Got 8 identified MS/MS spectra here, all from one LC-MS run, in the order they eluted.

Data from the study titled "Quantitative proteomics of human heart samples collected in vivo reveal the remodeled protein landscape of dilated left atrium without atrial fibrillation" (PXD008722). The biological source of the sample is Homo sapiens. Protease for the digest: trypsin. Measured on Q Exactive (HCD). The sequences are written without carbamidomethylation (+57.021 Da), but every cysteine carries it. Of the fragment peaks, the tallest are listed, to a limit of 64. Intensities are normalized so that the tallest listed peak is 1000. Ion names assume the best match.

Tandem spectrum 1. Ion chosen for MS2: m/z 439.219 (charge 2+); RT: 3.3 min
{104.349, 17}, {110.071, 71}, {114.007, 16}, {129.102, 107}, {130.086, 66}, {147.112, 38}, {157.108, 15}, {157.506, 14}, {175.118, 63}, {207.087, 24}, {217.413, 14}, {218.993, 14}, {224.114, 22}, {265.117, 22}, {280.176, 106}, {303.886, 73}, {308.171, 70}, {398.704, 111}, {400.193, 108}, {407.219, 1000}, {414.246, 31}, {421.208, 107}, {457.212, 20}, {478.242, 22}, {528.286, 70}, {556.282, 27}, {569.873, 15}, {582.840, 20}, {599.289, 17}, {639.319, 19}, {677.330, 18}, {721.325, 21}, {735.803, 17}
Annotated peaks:
ion	m/z
prec-CH4SO^2	407.219
b4	400.193
a6	528.286
y1	175.118
y4-CH4SO	414.246
b6	556.282
y4	478.242
y7	721.325
b5	457.212
b7-CH4SO	639.319
y1-H2O	157.108
Possible peptides:
- RGADGVM(+15.99)R	strong, 90%
Explained intensity: 59%
Measured neutral mass: 876.423 Da

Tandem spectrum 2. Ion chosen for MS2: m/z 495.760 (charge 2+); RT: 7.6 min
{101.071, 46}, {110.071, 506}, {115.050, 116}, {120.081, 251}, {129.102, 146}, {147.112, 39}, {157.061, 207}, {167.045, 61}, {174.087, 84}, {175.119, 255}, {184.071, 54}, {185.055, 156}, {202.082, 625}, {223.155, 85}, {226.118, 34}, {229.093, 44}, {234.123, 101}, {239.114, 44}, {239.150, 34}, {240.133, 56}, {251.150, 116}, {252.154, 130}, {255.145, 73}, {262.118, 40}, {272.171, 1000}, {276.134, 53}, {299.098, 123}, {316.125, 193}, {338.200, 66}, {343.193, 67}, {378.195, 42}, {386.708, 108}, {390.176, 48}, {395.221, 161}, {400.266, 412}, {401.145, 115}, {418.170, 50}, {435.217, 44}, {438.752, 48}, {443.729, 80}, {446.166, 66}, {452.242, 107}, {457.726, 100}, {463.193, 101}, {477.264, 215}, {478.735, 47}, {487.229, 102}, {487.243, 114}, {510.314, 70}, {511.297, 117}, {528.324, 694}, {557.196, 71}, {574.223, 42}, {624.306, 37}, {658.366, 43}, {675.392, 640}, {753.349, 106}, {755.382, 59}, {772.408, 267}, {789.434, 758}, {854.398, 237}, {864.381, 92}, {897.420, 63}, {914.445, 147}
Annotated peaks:
ion	m/z
y2	272.171
y6	789.434
y4	528.324
y5	675.392
b2	202.082
y3	400.266
y6-NH3	772.408
y1	175.119
immonium F	120.081
b3	316.125
y6^2	395.221
b2-NH3	185.055
b3-NH3	299.098
y4-NH3	511.297
prec-NH3^2	487.243
y6-NH3^2	386.708
y7^2	452.242
b4	463.193
int. NF-CO	234.123
a2	174.087
y7-NH3^2	443.729
y2-NH3	255.145
y4-H2O	510.314
y5^2	338.200
b4-NH3	446.166
b2-H2O	184.071
int. FQ	276.134
int. NFQ	390.176
immonium Q	101.071
int. NN	229.093
y5-NH3	658.366
b5-NH3	574.223
int. NF	262.118
Possible peptides:
- SNNFQKPR	very strong, 99%
Explained intensity: 68%
Measured neutral mass: 989.505 Da

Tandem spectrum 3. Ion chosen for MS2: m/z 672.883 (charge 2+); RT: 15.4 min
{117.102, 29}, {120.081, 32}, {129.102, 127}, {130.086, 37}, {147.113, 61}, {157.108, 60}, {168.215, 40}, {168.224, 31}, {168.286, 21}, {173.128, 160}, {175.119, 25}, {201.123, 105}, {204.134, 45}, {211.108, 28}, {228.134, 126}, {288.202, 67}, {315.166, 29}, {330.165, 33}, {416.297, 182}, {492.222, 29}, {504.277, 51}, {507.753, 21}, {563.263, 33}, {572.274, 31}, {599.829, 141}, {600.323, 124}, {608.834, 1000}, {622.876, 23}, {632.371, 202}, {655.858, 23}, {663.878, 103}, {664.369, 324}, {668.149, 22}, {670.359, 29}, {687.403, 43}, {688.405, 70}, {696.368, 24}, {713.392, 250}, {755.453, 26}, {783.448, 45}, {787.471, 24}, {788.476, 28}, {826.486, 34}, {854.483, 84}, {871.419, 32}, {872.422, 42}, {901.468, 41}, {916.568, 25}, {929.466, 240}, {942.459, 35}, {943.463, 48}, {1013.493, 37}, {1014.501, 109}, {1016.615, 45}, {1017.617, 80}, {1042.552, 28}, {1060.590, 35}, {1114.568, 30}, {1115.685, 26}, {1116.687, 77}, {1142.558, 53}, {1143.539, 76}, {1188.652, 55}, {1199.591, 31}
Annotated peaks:
ion	m/z
prec-NH3^2	664.369
b6	713.392
b8	929.466
y5	632.371
y3	416.297
b10^2	599.829
y1-H2O	129.102
prec-H2O^2	663.878
y1	147.113
y10	1188.652
a8	901.468
y1-NH3	130.086
y9	1060.590
int. SEI	330.165
b9	1042.552
b6-NH3	696.368
Possible peptides:
- RQITVDSEIRK	very strong, 99%
Explained intensity: 36%
Measured neutral mass: 1343.751 Da

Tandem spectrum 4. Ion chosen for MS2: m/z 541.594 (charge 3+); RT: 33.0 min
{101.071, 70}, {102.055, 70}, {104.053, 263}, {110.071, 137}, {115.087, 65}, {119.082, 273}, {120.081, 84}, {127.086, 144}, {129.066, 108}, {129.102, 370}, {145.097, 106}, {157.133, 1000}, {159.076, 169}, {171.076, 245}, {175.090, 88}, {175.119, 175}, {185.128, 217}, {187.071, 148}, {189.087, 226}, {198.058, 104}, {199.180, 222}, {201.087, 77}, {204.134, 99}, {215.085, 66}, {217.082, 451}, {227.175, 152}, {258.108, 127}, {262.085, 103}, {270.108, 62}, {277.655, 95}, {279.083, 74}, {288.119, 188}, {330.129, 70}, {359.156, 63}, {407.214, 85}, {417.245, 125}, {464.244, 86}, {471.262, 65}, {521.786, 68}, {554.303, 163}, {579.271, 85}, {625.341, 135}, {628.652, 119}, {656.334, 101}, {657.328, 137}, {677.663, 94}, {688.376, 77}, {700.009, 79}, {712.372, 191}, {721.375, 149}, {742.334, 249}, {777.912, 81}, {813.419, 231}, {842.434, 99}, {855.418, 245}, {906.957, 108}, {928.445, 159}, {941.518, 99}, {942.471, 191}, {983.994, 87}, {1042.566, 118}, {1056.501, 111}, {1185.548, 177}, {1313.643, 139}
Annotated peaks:
ion	m/z
y1-H2O	129.102
immonium M	104.053
immonium H	110.071
y10	1042.566
b2	262.085
y2	204.134
y9	941.518
immonium F	120.081
y6	688.376
y10^2	521.786
y9^2	471.262
Possible peptides:
- TCSTMTGPVHFTVGK	strong, 90%
Explained intensity: 15%
Measured neutral mass: 1621.760 Da
Likely co-fragmented peptide: AITDAAMM(+15.99)AEELKKEQDTSAHLER, charge 5, m/z 541.66; its peaks: y1 175.119, b2 185.128, y3 417.245, y4 554.303, y5 625.341, y6 712.372, y7 813.419, y8 928.445, y9 1056.501, y10 1185.548, y11 1313.643

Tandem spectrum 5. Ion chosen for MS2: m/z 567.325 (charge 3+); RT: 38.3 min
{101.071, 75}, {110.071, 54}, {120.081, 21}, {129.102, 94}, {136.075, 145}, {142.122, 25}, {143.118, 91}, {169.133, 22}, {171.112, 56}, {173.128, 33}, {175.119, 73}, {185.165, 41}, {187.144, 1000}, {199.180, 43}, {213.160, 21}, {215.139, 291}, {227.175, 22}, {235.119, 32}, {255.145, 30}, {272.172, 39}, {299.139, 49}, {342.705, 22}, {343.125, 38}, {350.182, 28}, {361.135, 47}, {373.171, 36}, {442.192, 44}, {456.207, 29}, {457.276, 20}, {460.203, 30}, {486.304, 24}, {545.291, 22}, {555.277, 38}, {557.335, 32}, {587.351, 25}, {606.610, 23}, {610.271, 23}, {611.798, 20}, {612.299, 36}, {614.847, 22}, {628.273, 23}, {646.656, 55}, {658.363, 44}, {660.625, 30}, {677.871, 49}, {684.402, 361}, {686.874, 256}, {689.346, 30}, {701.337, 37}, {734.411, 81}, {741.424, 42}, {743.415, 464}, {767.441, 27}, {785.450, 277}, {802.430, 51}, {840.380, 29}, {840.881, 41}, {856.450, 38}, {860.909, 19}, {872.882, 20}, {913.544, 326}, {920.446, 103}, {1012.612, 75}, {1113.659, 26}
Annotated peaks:
ion	m/z
a2	187.144
y14^2	743.415
y6	684.402
y8	913.544
b2	215.139
y7	785.450
y13^2	686.874
int. LG-CO	143.118
y14-H2O^2	734.411
y9	1012.612
y1	175.119
int. LG	171.112
y13-H2O^2	677.871
int. GSDT	361.135
b13^2	658.363
int. LL-CO	199.180
y2	272.172
int. LGSD	373.171
y10^2	557.335
y2-NH3	255.145
y7-H2O	767.441
y10	1113.659
y5	587.351
y4	486.304
int. LL	227.175
y11^2	614.847
y6^2	342.705
y8^2	457.276
Possible peptides:
- TLLGSDTVKTPTTLPR	very strong, 99%
Explained intensity: 73%
Measured neutral mass: 1698.953 Da

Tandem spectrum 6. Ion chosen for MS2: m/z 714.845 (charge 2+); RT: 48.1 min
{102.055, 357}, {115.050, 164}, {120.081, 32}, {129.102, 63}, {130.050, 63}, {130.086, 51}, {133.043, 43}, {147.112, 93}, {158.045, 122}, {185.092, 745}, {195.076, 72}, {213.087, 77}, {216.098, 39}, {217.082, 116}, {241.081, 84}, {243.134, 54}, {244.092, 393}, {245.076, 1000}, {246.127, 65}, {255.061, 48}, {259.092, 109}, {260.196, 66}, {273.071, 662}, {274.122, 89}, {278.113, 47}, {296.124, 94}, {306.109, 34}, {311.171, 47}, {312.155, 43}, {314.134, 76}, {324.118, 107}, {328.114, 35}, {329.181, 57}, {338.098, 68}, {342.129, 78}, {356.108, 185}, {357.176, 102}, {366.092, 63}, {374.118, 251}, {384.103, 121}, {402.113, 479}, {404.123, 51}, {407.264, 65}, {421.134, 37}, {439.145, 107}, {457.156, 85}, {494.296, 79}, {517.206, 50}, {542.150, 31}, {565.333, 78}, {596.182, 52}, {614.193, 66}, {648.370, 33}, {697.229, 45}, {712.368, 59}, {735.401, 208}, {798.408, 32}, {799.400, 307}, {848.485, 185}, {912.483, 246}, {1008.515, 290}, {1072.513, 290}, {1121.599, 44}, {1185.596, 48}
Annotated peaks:
ion	m/z
b3	244.092
immonium E	102.055
y7	799.400
y9-CH4SO	1008.515
y9	1072.513
y8	912.483
y7-CH4SO	735.401
y8-CH4SO	848.485
b2	115.050
b4	357.176
y1	147.112
y4	494.296
y5	565.333
y2	260.196
y3	407.264
y1-H2O	129.102
y6	712.368
a4	329.181
y1-NH3	130.086
b5	517.206
y10	1185.596
y10-CH4SO	1121.599
immonium C(cam)	133.043
a3	216.098
int. SM(+15.99)A	306.109
y6-CH4SO	648.370
immonium F	120.081
Possible peptides:
- GGELCLSM(+15.99)ASFLK	very strong, 99%
Explained intensity: 39%
Measured neutral mass: 1427.675 Da

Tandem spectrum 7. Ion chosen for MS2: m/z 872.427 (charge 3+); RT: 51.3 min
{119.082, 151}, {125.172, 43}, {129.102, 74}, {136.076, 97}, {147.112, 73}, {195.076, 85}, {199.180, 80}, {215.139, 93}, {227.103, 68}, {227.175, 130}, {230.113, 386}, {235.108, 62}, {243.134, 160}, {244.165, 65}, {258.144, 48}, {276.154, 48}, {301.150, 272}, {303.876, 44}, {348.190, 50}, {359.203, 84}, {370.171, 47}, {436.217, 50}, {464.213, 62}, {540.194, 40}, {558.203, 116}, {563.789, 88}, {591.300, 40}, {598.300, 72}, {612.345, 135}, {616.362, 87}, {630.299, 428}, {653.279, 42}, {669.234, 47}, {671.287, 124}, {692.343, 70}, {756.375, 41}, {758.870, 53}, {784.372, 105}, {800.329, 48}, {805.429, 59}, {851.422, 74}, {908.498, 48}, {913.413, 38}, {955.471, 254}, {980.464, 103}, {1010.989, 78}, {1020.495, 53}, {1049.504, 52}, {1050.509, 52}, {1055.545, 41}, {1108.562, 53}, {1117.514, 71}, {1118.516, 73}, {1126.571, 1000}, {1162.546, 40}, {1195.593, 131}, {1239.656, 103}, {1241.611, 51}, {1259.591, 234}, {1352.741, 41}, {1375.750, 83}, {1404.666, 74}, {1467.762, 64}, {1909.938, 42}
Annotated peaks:
ion	m/z
y10	1126.571
b2	230.113
b3	301.150
y17^2	955.471
int. LE	243.134
int. LI	227.175
int. PESEDL	671.287
int. PESED	558.203
y11	1239.656
immonium Y	136.076
int. LT	215.139
y10^2	563.789
int. LI-CO	199.180
y18-H2O^2	1010.989
y1-H2O	129.102
y1	147.112
y6	692.343
int. EP	227.103
y13	1467.762
int. AY	235.108
b4	464.213
y7	805.429
y10-H2O	1108.562
int. AYL	348.190
a4	436.217
y2-H2O	258.144
y2	276.154
y17	1909.938
y12	1352.741
y5	591.300
Possible peptides:
- TQAYLEPESEDLIPSHLTSEVEK	very strong, 99%
Explained intensity: 58%
Measured neutral mass: 2614.259 Da

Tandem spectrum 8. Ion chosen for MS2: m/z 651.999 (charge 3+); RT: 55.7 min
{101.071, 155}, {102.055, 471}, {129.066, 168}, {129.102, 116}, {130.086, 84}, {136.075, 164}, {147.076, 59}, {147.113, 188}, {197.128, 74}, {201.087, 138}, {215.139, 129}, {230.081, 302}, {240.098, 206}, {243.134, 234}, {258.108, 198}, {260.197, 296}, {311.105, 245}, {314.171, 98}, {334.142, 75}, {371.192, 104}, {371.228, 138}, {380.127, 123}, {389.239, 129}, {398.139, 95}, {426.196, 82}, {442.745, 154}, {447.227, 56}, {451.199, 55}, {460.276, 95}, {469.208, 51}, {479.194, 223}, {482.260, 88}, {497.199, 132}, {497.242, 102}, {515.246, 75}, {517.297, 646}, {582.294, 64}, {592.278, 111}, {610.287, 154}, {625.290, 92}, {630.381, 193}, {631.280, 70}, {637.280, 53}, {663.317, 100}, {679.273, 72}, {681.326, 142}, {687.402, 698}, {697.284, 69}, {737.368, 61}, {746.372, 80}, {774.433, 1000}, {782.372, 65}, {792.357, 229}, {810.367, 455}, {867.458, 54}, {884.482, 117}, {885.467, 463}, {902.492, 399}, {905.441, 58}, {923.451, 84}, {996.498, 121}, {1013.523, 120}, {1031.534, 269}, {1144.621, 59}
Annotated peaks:
ion	m/z
y8	774.433
y7	687.402
y5	517.297
immonium E	102.055
y9-NH3	885.467
b7	810.367
y9	902.492
y2	260.197
y10	1031.534
b2	311.105
int. EL	243.134
b7-H2O	792.357
b4-H2O	479.194
int. EQ-H2O	240.098
int. EQ	258.108
y6	630.381
y1	147.113
int. GA	129.066
immonium Y	136.075
immonium Q	101.071
b5	610.287
y9-H2O^2	442.745
b6	681.326
y3-H2O	371.228
int. AE	201.087
y3	389.239
int. EL-CO	215.139
b3-H2O	380.127
y10-H2O	1013.523
y9-H2O	884.482
y1-H2O	129.102
b5-H2O	592.278
int. LEQ	371.192
b6-H2O	663.317
int. IAE	314.171
b3	398.139
y4	460.276
y1-NH3	130.086
b8	923.451
b7-CH4SO	746.372
b3-CH4SO	334.142
a7	782.372
a5	582.294
y11	1144.621
b8-H2O	905.441
int. M(+15.99)SVI	447.227
Possible peptides:
- YM(+15.99)SVIAELEQSGLGAELK	very strong, 98%
Explained intensity: 86%
Measured neutral mass: 1952.975 Da